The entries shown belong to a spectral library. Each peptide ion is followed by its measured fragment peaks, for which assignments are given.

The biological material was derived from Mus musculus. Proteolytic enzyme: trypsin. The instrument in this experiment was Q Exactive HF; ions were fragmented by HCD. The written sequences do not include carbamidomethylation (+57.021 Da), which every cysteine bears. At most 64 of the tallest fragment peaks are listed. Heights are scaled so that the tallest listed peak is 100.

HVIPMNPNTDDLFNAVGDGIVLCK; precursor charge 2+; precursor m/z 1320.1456
120.080: 3 = Imm-F
129.102: 4 = y1-H2O
147.112: 5 = y1
164.118: 6
209.139: 37 = a2
229.099: 4 = PM internal
237.134: 65 = b2
270.181: 3 = GIV internal
274.121: 6 = LC internal
289.132: 6 = y2-H2O
304.972: 4
307.142: 32 = y2
332.206: 100 = b3-H2O
343.141: 12 = PMN internal
350.217: 75 = b3
420.226: 28 = y3
456.226: 5 = IPMN internal
519.293: 20 = y4
578.311: 5 = b5
579.273: 3
632.381: 3 = y5
656.288: 3 = PNTDDL internal
689.398: 26 = y6
692.351: 19 = b6
770.306: 5
804.423: 4 = y7
840.391: 9 = b15^2
861.446: 29 = y8
885.338: 4
890.420: 3
903.445: 3 = b8
960.511: 10 = y9
998.421: 4
1004.482: 3 = b9
1031.552: 7 = y10
1087.500: 3
1119.524: 5 = b10
1145.587: 11 = y11
1146.045: 4
1202.083: 3 = y22^2
1234.554: 7 = b11
1259.547: 6
1292.673: 6 = y12
1293.647: 3
1330.584: 7
1347.633: 5 = b12
1348.612: 3
1405.742: 7 = y13
1429.630: 4
1494.711: 6 = b13
1520.770: 6 = y14
1521.754: 3
1601.679: 4
1608.742: 3 = b14
1635.801: 3 = y15
1679.770: 6 = b15
1736.840: 3 = y16
1778.832: 5 = b16
1947.949: 14 = y18
1948.924: 11
1950.883: 3 = b18
2273.013: 3
2290.052: 14 = y21
2404.139: 3
Reliability: very strong, 99%